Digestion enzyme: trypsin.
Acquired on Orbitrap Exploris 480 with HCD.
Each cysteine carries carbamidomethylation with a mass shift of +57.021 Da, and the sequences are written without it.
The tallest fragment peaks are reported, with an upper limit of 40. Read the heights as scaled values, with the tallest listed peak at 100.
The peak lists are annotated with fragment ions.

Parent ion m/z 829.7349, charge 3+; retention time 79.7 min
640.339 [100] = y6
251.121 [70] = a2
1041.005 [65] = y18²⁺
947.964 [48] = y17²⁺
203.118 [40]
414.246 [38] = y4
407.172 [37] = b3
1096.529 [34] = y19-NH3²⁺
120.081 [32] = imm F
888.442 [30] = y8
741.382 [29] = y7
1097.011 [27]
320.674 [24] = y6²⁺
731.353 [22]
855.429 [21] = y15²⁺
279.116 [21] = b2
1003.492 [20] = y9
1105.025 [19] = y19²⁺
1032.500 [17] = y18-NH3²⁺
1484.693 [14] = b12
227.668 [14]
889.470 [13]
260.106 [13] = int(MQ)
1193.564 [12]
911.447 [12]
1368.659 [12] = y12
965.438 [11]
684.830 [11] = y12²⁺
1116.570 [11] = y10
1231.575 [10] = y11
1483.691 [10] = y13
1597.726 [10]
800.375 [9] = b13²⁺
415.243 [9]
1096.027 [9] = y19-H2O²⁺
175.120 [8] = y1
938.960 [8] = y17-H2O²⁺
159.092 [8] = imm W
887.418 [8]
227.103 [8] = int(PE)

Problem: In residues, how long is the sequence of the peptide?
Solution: It contains 21 residues.

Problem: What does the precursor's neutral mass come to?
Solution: First m/z − 1.00728, then × 3: 2486.183 Da.

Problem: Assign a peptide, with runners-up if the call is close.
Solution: FMQWGQLLDHDLDFTPEPAAR [firm]